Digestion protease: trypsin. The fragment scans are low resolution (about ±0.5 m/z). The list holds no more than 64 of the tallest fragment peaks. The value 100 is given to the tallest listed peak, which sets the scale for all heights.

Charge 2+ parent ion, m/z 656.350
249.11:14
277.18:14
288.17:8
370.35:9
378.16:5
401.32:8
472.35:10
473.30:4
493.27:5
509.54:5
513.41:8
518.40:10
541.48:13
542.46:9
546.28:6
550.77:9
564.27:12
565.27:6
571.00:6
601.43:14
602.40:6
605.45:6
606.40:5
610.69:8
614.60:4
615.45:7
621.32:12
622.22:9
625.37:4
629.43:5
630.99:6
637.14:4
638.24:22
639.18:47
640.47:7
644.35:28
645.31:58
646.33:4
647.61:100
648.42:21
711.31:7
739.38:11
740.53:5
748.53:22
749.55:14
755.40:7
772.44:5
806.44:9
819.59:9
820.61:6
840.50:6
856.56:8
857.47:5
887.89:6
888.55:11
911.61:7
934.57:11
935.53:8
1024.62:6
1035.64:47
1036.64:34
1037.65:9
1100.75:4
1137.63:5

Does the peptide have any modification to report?
Nope.

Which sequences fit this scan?
YLTDAFEALLR
Confidence: near certain, 99%
Alternatives: -

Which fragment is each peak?
a2	249.11
b2	277.18
y2	288.17
b3	378.16
y3	401.32
y4	472.35
y4 iso1	473.30
b4	493.27
y9++	518.40
b5-H2O	546.28
b5	564.27
y5	601.43
y5 iso1	602.40
prec-H2O++	647.61
b6	711.31
y6	748.53
y6 iso1	749.55
y7	819.59
y7 iso1	820.61
b7	840.50
b8	911.61
y8	934.57
y8 iso1	935.53
b9	1024.62
y9	1035.64
y9 iso1	1036.64
b10	1137.63

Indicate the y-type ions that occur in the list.
y2, y3, y4, y5, y6, y7, y8 and y9.

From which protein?
Glutamate dehydrogenase (gdh, Q7XXT3), residues 406 to 416.

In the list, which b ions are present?
b2, b3, b4, b5, b6, b7, b8, b9 and b10.

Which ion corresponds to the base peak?
The peak at m/z 647.61 belongs to prec-H2O++, i.e. the whole peptide after loss of water.